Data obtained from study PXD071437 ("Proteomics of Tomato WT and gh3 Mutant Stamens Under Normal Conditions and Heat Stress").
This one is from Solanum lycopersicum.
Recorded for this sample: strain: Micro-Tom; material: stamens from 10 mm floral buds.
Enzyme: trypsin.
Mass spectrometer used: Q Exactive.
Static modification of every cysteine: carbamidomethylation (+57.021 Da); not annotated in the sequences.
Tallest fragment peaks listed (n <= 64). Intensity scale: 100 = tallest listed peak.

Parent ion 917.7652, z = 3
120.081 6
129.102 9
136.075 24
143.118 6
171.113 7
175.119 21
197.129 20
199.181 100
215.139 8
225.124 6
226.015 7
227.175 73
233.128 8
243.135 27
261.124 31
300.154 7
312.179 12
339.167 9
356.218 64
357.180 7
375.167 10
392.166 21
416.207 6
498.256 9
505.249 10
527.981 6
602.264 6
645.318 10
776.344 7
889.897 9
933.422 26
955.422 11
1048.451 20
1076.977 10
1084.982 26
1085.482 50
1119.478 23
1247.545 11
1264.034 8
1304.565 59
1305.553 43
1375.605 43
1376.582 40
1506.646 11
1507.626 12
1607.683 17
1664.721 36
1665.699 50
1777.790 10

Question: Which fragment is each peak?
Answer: 175.119 is y1; 312.179 is y2; 498.256 is y3; 645.318 is y4; 933.422 is y6; 1048.451 is y7; 1119.478 is y8; 1247.545 is y10; 1304.565 is y11; 1375.605 is y12; 1506.646 is y13; 1607.683 is y14; 1664.721 is y15; 1777.790 is y16; 1084.982 is y19 2+; 227.175 is b2; 356.218 is b3; 199.181 is a2; 143.118 is internal LG-CO; 171.113 is internal LG; 215.139 is internal IE-CO; 225.124 is internal IE-H2O; 233.128 is internal PY-CO; 243.135 is internal IE; 261.124 is internal PY; 339.167 is internal EIN-H2O; 357.180 is internal EIN; 375.167 is internal NPY; 392.166 is internal PYM; 505.249 is internal PYML; 120.081 is imm(F); 136.075 is imm(Y); 1085.482 is y19 2+ iso1

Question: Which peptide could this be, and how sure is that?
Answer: IIEINPYMLGTMAGGAADCQFWHR
Match confidence: high

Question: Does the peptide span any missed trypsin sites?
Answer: Zero missed sites.

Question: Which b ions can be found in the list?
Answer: b2 and b3.

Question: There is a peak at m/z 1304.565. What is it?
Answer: The signal at m/z 1304.565 corresponds to y11, namely the last 11 residues (GGAADCQFWHR), charge 1+.